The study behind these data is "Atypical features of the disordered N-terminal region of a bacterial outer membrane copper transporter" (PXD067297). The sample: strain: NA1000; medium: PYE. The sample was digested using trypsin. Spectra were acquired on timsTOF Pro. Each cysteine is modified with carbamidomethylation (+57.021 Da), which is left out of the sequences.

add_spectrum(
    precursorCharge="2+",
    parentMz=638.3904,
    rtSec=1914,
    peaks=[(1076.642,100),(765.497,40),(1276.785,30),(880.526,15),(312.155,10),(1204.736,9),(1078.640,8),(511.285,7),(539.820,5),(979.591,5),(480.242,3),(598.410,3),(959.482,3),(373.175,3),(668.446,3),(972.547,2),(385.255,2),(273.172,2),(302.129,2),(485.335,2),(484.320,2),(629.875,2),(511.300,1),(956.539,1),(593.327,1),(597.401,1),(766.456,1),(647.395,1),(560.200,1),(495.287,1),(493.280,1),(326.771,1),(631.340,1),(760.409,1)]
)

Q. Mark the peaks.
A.
mz,ion
385.255,y3 +LPR
484.320,y4 +V
597.401,y5 +L
668.446,y6 +A
765.497,y7 +P
880.526,y8 +D
979.591,y9 +V
1076.642,y10 +P
1204.736,y11 +K
511.285,b5
493.280,b5-H2O
629.875,parent-NH3^2
312.155,int(PVD)
480.242,int(PVDPA)
593.327,int(PVDPAL)

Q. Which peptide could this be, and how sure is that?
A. {"AKPVDPALVLPR": "near certain, 99%"}

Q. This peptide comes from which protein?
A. Cell division protein DipM (dipM, A0A0H3C9Q9), residues 598 to 609.

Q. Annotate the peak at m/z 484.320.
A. mz=484.320; ion=y4; description=the last 4 residues (VLPR), charge 1+

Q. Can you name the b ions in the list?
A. b5.